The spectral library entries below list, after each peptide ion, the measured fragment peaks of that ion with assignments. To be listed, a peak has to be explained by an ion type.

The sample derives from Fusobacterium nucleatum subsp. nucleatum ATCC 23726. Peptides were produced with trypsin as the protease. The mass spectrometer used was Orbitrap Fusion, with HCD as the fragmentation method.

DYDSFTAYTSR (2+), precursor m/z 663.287
120.081	26	immonium F
136.076	39	immonium Y
175.119	17	y1
203.067	6	DS internal
245.125	5	y2-NH3
251.103	100	a2
261.088	4	b2-H2O
262.152	4	y2
279.098	25	b2
336.156	4	SFT internal
346.174	6	y3-NH3
363.199	9	y3
394.125	9	b3
463.146	4	b4-H2O
526.263	16	y4
597.300	21	y5
698.348	48	y6
845.417	21	y7
914.438	4	y8-H2O
932.448	28	y8
1029.464	7	y9-H2O
1047.476	27	y9
Match confidence: confident

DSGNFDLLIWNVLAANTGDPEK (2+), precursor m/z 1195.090
203.066	22	b2
355.198	24	y3-H2O
373.209	100	y3
521.200	30	b5
646.305	25	y6
732.290	21	b7-NH3
749.313	22	b7
760.350	42	y7
831.386	40	y8
902.424	47	y9
1015.506	46	y10
1228.622	28	y12
1414.699	50	y13
Match confidence: confident

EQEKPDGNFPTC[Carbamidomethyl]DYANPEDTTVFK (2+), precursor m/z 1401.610
212.103	16	NP internal
227.103	20	PE internal
240.098	53	b2-H2O
240.135	94	EK-H2O internal
241.082	12	b2-NH3
258.109	35	b2
258.145	22	EK internal
294.182	76	y2
342.130	65	PED internal
369.141	26	b3-H2O
384.152	15	PDGN internal
387.152	18	b3
393.250	28	y3
443.178	21	PEDT internal
456.174	11	NPED internal
474.166	22	PTC[Carbamidomethyl]D internal
494.298	27	y4
531.221	23	PDGNF internal
544.226	15	PEDTT internal
595.346	46	y5
643.294	16	PEDTTV internal
708.267	12	PTC[Carbamidomethyl]DYA internal
709.316	13	b6-H2O
710.374	27	y6
727.327	26	b6
936.469	100	y8
1017.462	11	a9
1027.448	16	b9-H2O
1028.434	12	b9-NH3
1045.459	22	b9
1050.510	24	y9
1121.549	14	y10
1284.621	13	y11
1757.770	24	y15
1848.746	11	b16-H2O
1849.750	14	b16-NH3
1866.765	13	b16
Match confidence: confident

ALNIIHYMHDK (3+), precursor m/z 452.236
129.102	18	y1-H2O
130.086	13	y1-NH3
136.076	75	immonium Y
147.113	18	y1
157.134	100	a2
185.129	17	b2
200.140	92	LN-CO internal
223.156	5	IH-CO internal
228.135	56	LN internal
244.130	4	y2-H2O
251.151	16	IH internal
253.094	24	HD internal
262.140	25	y2
269.107	12	MH internal
273.135	8	HY-CO internal
299.172	4	b3
301.130	16	HY internal
341.219	10	LNI internal
364.235	5	IIH internal
381.189	10	y3-H2O
384.135	10	MHD internal
399.200	36	y3
406.680	5	y6-H2O++
414.215	18	IHY internal
415.685	22	y6++
432.171	21	HYM internal
472.228	5	y7++
478.278	7	NIIH internal
530.241	26	y4
547.199	12	YMHD internal
569.230	5	HYMH internal
675.294	4	y5-H2O
693.304	33	y5
812.353	4	y6-H2O
830.363	31	y6
943.447	17	y7
Match confidence: confident